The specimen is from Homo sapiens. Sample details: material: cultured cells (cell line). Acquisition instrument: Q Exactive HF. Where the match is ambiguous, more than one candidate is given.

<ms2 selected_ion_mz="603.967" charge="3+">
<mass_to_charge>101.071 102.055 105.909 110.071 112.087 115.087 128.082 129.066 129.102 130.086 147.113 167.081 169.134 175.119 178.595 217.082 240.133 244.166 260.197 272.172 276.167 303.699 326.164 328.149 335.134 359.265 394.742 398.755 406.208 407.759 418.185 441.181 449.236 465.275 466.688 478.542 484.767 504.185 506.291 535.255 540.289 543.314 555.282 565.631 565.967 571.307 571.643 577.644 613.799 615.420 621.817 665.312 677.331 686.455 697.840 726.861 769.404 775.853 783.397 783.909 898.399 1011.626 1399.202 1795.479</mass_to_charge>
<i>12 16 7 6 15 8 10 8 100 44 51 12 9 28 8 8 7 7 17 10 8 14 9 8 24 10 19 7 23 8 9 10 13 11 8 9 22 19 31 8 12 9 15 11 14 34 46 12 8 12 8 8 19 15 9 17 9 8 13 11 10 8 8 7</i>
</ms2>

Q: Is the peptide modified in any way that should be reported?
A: Yes - phosphorylation on S4.

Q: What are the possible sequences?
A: RKDS(+79.97)AQDDQAKQVLK, probability 99%

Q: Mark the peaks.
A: immonium Q (101.071), immonium R-NH3 (112.087), y1-H2O (129.102), y1-NH3 (130.086), y1 (147.113), y4++ (244.166), y2 (260.197), y3 (359.265), y7++ (407.759), b7++ (441.181), y8++ (465.275), b5-H3PO4 (540.289), precursor-H3PO4+++ (571.307), precursor-H3PO4+++ iso1 (571.643), y5 (615.420), b12-H3PO4++ (677.331), y6 (686.455), b13-H3PO4++ (726.861), b13++ (775.853), b8-H3PO4 (898.399)

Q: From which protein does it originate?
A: Protein flightless-1 homolog (FLII, Q13045), residues 433 to 447.

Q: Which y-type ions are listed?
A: y1, y2, y3, y4, y5, y6, y7 and y8.